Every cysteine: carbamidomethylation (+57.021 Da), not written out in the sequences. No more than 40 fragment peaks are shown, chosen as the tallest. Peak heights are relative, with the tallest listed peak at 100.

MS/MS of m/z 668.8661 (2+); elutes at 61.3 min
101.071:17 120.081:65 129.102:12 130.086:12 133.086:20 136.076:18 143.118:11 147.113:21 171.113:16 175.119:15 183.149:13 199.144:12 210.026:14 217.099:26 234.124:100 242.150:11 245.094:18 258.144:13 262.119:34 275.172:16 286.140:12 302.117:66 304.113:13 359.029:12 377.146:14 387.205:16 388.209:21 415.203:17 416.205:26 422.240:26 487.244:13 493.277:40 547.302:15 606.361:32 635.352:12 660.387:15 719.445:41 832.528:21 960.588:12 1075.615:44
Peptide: NFDQLLLAFQK 99%
Modifications: none; Elemental formula: C63H97N15O17; Calculated monoisotopic mass: 1335.7187 Da; Cleavages seen: 9 of 10; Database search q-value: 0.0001; Protein match: Mannosyltransferase B (rfbU, P72900); Location: 205-215; Observed mass: 1335.718 Da
Ion assignments: 101.071 -> immonium Q | 120.081 -> immonium F | 129.102 -> y1-H2O | 130.086 -> y1-NH3 | 147.113 -> y1 | 234.124 -> a2 | 242.150 -> int. QL | 245.094 -> b2-NH3 | 258.144 -> y2-NH3 | 262.119 -> b2 | 275.172 -> y2 | 377.146 -> b3 | 422.240 -> y3 | 493.277 -> y4 | 606.361 -> y5 | 719.445 -> y6 | 832.528 -> y7 | 960.588 -> y8 | 1075.615 -> y9

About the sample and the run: Organism(s): Synechocystis sp. PCC 6803 substr. GT-I. Sample conditions: strain: PCC 6803 substrain GT-I; material: cells; medium: BG-11; setting: turbidostat photobioreactor, artificial day-night light regime, 7% CO2. Enzymatic digestion was performed using trypsin. The mass spectrometer used was Q Exactive HF, with HCD as the fragmentation method.